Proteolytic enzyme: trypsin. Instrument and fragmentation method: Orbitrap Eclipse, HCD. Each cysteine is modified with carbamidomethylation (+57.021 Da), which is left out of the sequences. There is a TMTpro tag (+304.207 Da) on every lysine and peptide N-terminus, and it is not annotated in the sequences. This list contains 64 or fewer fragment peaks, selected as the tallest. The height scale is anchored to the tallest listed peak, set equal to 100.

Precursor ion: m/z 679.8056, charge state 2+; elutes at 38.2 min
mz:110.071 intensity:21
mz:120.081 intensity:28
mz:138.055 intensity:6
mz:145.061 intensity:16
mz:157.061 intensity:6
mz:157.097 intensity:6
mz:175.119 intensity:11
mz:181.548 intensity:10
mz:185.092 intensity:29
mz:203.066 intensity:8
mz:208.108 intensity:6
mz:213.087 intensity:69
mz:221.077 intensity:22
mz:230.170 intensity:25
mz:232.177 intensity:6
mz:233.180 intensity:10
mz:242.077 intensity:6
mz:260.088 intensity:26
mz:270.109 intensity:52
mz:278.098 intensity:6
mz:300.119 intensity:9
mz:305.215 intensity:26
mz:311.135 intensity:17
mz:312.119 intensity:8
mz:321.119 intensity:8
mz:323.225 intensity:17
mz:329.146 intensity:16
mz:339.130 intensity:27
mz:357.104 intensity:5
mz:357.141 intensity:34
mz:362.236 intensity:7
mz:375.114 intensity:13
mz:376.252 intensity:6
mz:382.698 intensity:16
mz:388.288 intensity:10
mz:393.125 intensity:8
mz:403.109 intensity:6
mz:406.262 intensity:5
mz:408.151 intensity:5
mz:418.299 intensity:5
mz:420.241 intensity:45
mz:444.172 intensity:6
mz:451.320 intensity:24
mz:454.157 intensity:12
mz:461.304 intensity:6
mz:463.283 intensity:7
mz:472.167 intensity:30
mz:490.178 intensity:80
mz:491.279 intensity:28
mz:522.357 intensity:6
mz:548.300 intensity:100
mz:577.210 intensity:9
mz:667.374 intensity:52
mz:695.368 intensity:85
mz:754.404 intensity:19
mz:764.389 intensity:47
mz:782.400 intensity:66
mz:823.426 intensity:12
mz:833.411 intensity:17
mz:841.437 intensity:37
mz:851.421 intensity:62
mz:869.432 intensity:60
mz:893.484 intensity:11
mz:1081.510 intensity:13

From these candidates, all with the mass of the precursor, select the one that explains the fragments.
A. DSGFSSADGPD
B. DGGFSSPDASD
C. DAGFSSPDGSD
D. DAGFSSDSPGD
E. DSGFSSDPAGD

C = DAGFSSPDGSD.

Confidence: very strong, 99%
Fragment assignments: imm(F) 120.081, internal-GS 145.061, internal-SP-CO 157.097, internal-SP 185.092, y2-H2O 203.066, internal-PD 213.087, y2 221.077, y3-H2O 260.088, internal-PDG 270.109, y3 278.098, internal-SPD 300.119, tag ion 305.215, internal-SPDG 357.141, y4-H2O 375.114, y4 393.125, b1 420.241, a2 463.283, y5-H2O 472.167, y5 490.178, b2 491.279, b3 548.300, y6 577.210, a4 667.374, b4 695.368, a5 754.404, b5-H2O 764.389, b5 782.400, a6 841.437, b6-H2O 851.421, b6 869.432, b8 1081.510